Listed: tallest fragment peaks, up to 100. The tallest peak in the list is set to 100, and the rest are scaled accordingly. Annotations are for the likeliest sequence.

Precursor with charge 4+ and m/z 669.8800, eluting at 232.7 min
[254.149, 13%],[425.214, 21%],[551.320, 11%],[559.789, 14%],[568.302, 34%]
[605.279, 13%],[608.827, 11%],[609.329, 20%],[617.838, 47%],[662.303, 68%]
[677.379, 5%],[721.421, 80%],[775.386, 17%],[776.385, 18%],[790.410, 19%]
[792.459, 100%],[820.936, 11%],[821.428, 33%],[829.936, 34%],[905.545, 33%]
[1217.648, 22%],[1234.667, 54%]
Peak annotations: int(PVG) = 254.149, int(PVGGGG) = 425.214, y5 = 551.320, b10-NH3 2+ = 559.789, b10 2+ = 568.302, b11-H2O 2+ = 608.827, b11-NH3 2+ = 609.329, b11 2+ = 617.838, y7 = 721.421, y8 = 792.459, b17-H2O 2+ = 820.936, b17-NH3 2+ = 821.428, b17 2+ = 829.936, y9 = 905.545, b11-NH3 = 1217.648, b11 = 1234.667
Peptide call: QHPGRLDAIFVPVGGGGLIAGIAAYVK (90%)
Formula: C124H198N34O32 | Error: -0.1 ppm | Intensity explained: 79% | Cleavages seen: 7 of 26 | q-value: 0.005 | Source protein: L-threonine dehydratase (ilvA-II, Q88CN1) | Position in protein: 165-191 | Observed mass: 2675.491 Da

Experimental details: The analysed material came from Pseudomonas putida KT2440. Cleavage enzyme: trypsin. Mass spectrometer: LTQ Orbitrap XL.